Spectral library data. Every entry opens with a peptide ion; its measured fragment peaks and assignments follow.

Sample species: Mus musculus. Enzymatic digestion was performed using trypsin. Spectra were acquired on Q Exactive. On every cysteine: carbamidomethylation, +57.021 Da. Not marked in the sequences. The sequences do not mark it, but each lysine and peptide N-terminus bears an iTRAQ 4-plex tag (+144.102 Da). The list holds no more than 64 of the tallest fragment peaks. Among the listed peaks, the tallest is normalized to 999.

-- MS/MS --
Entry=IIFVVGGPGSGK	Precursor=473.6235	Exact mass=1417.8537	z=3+
M/Z & rel. int. & Ion \\
110.071 & 38 &  \\
120.081 & 71 & Imm-F \\
127.087 & 124 & internal GP-CO \\
136.076 & 283 &  \\
145.108 & 196 & tag ion \\
155.082 & 152 & internal GP \\
157.097 & 30 & internal VG \\
175.119 & 128 &  \\
212.103 & 39 & internal GGP \\
214.119 & 42 & internal VGG \\
228.182 & 28 &  \\
230.198 & 62 & a1+ \\
235.144 & 60 &  \\
242.114 & 31 & internal PGS \\
255.145 & 148 &  \\
258.193 & 214 & b1+ \\
259.153 & 34 &  \\
263.139 & 35 &  \\
272.172 & 133 &  \\
273.167 & 72 &  \\
286.170 & 155 & y5-H2O++ \\
291.215 & 197 & y1+ \\
295.175 & 347 & y5++ \\
301.217 & 58 &  \\
314.681 & 44 & y6-H2O++ \\
342.189 & 32 &  \\
343.283 & 31 & a2+ \\
348.236 & 396 & y2+ \\
360.201 & 79 &  \\
371.277 & 373 & b2+ \\
385.256 & 172 &  \\
401.227 & 159 &  \\
408.265 & 135 &  \\
417.258 & 37 & y3-H2O+ \\
435.268 & 401 & y3+ \\
445.290 & 40 &  \\
455.275 & 31 &  \\
456.263 & 39 &  \\
484.324 & 320 &  \\
486.317 & 28 &  \\
490.291 & 40 &  \\
490.351 & 255 & a3+ \\
492.290 & 853 & y4+ \\
514.311 & 86 &  \\
516.342 & 44 &  \\
518.346 & 999 & b3+ \\
571.333 & 136 & y5-H2O+ \\
589.343 & 278 & y5+ \\
589.420 & 93 & a4+ \\
616.414 & 28 &  \\
617.414 & 587 & b4+ \\
630.369 & 45 &  \\
640.354 & 212 &  \\
646.365 & 60 & y6+ \\
647.388 & 252 &  \\
658.365 & 131 &  \\
685.375 & 31 & y7-H2O+ \\
703.386 & 170 & y7+ \\
716.484 & 45 & b5+ \\
753.439 & 67 &  \\
771.449 & 40 &  \\
773.507 & 32 & b6+ \\
815.525 & 29 &  \\
830.526 & 30 & b7+ \\
ID confidence: confident, 99%